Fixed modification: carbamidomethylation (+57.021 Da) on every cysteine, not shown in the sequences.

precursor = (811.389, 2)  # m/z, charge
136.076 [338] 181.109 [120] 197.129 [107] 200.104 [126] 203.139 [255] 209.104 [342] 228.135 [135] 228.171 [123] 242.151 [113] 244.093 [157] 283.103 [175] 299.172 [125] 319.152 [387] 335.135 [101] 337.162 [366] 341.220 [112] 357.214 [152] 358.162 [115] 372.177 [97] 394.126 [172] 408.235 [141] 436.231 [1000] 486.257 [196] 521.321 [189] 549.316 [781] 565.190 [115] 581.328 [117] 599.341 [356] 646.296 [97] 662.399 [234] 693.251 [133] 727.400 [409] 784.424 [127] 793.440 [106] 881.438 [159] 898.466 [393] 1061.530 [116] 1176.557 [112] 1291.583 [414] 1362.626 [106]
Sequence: KVEELQGNYDDAGAL 99%
Modifications: none; Calculated mass: 1620.7631 Da; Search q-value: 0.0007; From protein: Vitelline membrane outer layer protein 1 (CELE_Y57G11A.2, G5EBG1); Residues: 113-127; Observed mass: 1620.763 Da; Residues the ladder does not order: K1-V2, A14-L15
Annotation:
136.076 imm. Y
200.104 int. AGA
203.139 y2
228.171 b2
242.151 y3-18
244.093 int. DAG
299.172 int. LQG
335.135 int. GNY
357.214 b3
358.162 int. VEE
372.177 int. EEL
394.126 int. YDD
486.257 b4
581.328 b5-18
599.341 b5
646.296 b11^2
727.400 b6
784.424 b7
881.438 b8-17
898.466 b8
1061.530 b9
1176.557 b10
1291.583 b11
1362.626 b12

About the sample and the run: This sample is of Caenorhabditis elegans origin. Sample details: strain: syp-4::ha(ie29); gfp::cosa-1(meIs8); genotype: HA-tagged SYP-4, GFP-tagged COSA-1; material: meiotic nuclei from germline; time: young adult (48 hours after L1); medium: peptone-enriched nematode growth medium with E. coli OP50; treatment: bait: anti-HA antibody (SYP-4::HA); extract: anti-HA immunoprecipitation, in-gel digestion. For digestion, chymotrypsin was used.